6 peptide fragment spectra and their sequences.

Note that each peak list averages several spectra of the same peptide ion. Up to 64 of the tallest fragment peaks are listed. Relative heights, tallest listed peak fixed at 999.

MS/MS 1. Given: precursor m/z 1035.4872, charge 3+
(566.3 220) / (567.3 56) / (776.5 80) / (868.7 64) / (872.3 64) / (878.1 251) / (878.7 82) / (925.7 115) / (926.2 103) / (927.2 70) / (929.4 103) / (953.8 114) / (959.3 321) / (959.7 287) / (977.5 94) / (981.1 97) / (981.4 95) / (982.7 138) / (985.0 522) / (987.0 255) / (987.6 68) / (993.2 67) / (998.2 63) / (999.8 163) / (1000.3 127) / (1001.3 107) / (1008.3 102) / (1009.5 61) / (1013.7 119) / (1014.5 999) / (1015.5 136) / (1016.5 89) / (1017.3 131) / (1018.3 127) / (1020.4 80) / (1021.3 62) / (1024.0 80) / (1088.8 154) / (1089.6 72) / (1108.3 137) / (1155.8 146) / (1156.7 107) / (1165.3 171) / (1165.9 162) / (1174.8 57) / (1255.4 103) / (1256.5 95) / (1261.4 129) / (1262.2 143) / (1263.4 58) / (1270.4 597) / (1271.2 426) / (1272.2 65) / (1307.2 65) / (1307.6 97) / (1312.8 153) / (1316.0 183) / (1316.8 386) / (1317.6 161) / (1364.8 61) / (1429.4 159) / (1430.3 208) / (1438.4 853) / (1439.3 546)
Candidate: TKPFPWGDGNHTLFHNPHMNPLPTGYE (prob. 90%)
Fragment assignments:
- 566.3: y5+
- 567.3: y5+ isotope
- 776.5: y7+
- 868.7: b15++
- 925.7: b16++ or y16-H2O++
- 929.4: b8+
- 959.3: y25+++
- 1088.8: y19++
- 1108.3: b19++
- 1165.3: b20++
- 1174.8: y21++
- 1255.4: y11+
- 1256.5: y11+ isotope
- 1270.4: b22++
- 1307.2: y23-H2O++
- 1316.0: y23++
- 1438.4: y25++

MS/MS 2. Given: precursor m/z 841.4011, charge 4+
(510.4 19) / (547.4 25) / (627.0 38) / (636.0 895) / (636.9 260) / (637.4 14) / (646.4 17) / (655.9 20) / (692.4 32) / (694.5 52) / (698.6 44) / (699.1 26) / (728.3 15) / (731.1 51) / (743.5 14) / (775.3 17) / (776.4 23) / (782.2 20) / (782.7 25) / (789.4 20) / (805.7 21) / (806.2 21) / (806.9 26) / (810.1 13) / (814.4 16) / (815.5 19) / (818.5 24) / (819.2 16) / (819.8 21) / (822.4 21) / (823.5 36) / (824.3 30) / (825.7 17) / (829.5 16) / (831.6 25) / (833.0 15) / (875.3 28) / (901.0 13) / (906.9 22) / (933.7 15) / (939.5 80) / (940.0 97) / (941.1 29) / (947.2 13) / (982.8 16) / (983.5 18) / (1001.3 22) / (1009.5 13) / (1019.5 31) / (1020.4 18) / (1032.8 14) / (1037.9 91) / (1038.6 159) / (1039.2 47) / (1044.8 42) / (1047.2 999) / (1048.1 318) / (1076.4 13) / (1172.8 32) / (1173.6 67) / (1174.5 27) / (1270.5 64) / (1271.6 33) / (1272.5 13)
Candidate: SIAQVHWGGGDVHYQLESQPPGPFEVDAEGR (prob. 99%)
Fragment assignments:
- 547.4: y5+
- 636.0: y12++
- 818.5: b15++
- 822.4: b7+
- 1019.5: y9+
- 1020.4: y9+ isotope
- 1037.9: b19-H2O++
- 1047.2: b19++
- 1172.8: b22++
- 1173.6: y11+
- 1174.5: y11+ isotope
- 1270.5: y12+
- 1271.6: y12+ isotope

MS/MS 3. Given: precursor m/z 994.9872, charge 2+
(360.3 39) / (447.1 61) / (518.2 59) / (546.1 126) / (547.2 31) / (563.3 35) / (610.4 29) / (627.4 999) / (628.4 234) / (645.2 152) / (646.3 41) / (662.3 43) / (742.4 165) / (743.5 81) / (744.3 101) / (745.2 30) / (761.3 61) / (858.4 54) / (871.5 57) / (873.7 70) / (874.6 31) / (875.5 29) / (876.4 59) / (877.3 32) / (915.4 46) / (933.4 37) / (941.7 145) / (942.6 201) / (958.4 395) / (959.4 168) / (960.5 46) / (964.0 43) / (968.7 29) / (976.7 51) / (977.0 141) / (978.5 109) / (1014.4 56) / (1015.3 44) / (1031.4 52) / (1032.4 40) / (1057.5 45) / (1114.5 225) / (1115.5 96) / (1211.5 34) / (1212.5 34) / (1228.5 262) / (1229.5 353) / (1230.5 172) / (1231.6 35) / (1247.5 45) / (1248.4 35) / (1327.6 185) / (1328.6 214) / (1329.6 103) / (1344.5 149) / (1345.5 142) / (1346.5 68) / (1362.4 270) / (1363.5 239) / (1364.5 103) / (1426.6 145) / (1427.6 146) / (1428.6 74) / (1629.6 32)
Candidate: QDYGVVVNGVSEDPGLANR (prob. 99%)
Fragment assignments:
- 360.3: y3+
- 447.1: b4-NH3+
- 546.1: b5-NH3+
- 547.2: b5-NH3+ isotope
- 563.3: b5+
- 610.4: y6-NH3+
- 627.4: y6+
- 628.4: y6+ isotope
- 645.2: b6-NH3+
- 646.3: b6-NH3+ isotope
- 662.3: b6+
- 742.4: y7+
- 743.5: y7+ isotope
- 744.3: b7-NH3+
- 745.2: b7-NH3+ isotope
- 761.3: b7+
- 858.4: b8-NH3+
- 871.5: y8+
- 915.4: b9-NH3+
- 958.4: y9+
- 959.4: y9+ isotope
- 1014.4: b10-NH3+
- 1015.3: b10-NH3+ isotope
- 1031.4: b10+
- 1032.4: b10+ isotope
- 1057.5: y10+
- 1114.5: y11+
- 1115.5: y11+ isotope
- 1211.5: y12-NH3+
- 1228.5: y12+
- 1229.5: b12-H2O+
- 1247.5: b12+
- 1248.4: b12+ isotope
- 1327.6: y13+
- 1344.5: b13-H2O+
- 1362.4: b13+
- 1363.5: b13+ isotope
- 1426.6: y14+
- 1427.6: y14+ isotope
- 1629.6: b16+

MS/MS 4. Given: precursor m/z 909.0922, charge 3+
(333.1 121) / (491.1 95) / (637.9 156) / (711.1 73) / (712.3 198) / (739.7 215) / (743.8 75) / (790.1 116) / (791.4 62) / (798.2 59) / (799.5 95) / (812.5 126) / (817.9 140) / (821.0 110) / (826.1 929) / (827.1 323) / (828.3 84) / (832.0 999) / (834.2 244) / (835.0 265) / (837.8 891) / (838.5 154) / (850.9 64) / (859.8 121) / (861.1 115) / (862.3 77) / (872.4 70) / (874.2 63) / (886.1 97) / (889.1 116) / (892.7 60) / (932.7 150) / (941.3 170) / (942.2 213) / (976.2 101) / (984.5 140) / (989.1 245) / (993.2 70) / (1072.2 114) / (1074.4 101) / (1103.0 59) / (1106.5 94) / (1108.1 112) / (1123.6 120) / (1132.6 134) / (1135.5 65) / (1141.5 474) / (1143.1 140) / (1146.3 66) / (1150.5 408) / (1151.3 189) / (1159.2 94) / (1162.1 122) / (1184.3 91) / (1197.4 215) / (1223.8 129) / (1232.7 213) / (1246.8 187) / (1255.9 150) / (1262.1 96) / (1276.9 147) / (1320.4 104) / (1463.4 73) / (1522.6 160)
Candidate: TLPNPPPEEVSTGTQSTYSTM(ox)GTASR (prob. 90%)
Fragment assignments:
- 333.1: y3+
- 491.1: y5+
- 637.9: y6+
- 711.1: b14++
- 826.1: y8+
- 827.1: y8+ isotope
- 859.8: b17-H2O++
- 941.3: b18-H2O++
- 989.1: y9+
- 1072.2: y10-H2O+
- 1074.4: b10+
- 1141.5: y22-H2O++
- 1146.3: b22++
- 1150.5: y22++
- 1159.2: y11-H2O+
- 1197.4: b23++
- 1232.7: b24++
- 1255.9: y24++
- 1463.4: y14+

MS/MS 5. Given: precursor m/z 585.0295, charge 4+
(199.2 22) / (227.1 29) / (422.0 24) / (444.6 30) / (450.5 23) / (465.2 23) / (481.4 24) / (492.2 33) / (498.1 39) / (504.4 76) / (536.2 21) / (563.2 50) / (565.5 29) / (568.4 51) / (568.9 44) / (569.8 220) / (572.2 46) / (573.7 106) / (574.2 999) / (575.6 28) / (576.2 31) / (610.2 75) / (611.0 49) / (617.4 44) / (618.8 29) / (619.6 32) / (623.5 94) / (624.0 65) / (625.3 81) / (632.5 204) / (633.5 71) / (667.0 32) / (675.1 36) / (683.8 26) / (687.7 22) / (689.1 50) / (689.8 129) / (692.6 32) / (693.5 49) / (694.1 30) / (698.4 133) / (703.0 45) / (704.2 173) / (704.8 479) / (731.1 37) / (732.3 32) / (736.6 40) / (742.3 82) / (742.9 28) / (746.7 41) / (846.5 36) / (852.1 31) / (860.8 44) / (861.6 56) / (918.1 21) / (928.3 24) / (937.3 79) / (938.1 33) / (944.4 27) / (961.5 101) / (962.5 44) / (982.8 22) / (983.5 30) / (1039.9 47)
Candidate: SVCTLQITDTTGSHQFPAM(ox)QR (prob. 90%)
Fragment assignments:
- 573.7: b11-H2O++
- 632.5: b6+
- 633.5: b6+ isotope
- 689.1: y12++
- 846.5: b8+
- 961.5: b9+
- 962.5: b9+ isotope

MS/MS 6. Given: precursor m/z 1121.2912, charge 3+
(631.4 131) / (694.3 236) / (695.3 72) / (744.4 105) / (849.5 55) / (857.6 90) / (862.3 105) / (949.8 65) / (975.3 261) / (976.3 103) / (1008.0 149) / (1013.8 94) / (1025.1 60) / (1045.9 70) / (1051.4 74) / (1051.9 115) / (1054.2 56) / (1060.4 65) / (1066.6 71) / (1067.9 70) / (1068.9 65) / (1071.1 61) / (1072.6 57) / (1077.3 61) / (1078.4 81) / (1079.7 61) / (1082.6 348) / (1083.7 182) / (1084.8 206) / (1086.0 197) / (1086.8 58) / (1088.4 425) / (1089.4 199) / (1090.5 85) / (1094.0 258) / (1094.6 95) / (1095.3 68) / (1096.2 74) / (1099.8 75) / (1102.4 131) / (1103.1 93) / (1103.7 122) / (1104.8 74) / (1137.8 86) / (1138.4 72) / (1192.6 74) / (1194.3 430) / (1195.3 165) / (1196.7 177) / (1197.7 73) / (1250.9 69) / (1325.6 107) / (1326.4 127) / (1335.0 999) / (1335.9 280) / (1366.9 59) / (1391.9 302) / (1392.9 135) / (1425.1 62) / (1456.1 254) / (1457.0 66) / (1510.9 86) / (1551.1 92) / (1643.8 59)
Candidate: Q(pyro)VIQQNPALLPALLQQLGQENPQLLQQISR (prob. 90%)
Fragment assignments:
- 631.4: y5+
- 694.3: b6+
- 695.3: b6+ isotope
- 744.4: y6+
- 857.6: y7+
- 862.3: b8+
- 975.3: b9+
- 976.3: b9+ isotope
- 1082.6: y9+
- 1088.4: b10+
- 1089.4: b10+ isotope
- 1137.8: y20++
- 1194.3: y21++
- 1196.7: y10+
- 1197.7: y10+ isotope
- 1250.9: y22++
- 1325.6: y11+
- 1335.0: y24++
- 1391.9: y25++
- 1456.1: y26++
- 1510.9: y13+ or y27-H2O++
- 1551.1: b28++

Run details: The biological source of the sample is Rattus norvegicus. For these spectra the fragmentation method was CID. Fragment tolerance: 0.5 m/z.